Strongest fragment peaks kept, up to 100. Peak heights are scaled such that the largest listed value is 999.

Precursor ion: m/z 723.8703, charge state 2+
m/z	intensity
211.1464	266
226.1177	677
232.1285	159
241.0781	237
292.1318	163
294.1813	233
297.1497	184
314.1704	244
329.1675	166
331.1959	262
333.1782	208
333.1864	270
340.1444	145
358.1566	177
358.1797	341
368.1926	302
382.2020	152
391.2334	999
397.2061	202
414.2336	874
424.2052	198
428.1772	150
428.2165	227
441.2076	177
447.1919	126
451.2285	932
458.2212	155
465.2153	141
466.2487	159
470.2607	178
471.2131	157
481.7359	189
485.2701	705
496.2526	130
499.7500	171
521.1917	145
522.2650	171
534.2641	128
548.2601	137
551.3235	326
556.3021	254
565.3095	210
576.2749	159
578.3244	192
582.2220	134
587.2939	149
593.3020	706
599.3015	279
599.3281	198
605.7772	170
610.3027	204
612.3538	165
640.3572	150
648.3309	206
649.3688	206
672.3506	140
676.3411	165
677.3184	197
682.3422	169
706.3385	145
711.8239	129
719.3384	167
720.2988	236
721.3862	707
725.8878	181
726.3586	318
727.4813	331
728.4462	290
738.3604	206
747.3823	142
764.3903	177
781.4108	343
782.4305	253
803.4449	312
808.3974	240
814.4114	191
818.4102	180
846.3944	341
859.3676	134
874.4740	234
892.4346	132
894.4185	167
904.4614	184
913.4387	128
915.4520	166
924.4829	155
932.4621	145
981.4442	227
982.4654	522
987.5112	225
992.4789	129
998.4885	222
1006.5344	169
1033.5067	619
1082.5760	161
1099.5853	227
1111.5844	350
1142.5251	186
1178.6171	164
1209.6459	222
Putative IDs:
  SQPQPQPQAAPLAN: fair
Observed mass: 1445.726 Da
Peak identities: 397.2061 y4-NH3+, 414.2336 y4+, 441.2076 b4+, 485.2701 y5+, 556.3021 y6+, 764.3903 y8-NH3+, 781.4108 y8+, 892.4346 y9-NH3+, 1006.5344 y10+, 1033.5067 b10+

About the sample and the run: Sample from Arabidopsis thaliana. Conditions of this sample: extract: IgG bead affinity purification, in-gel tryptic digest. enzyme=trypsin. Spectrometer: maXis.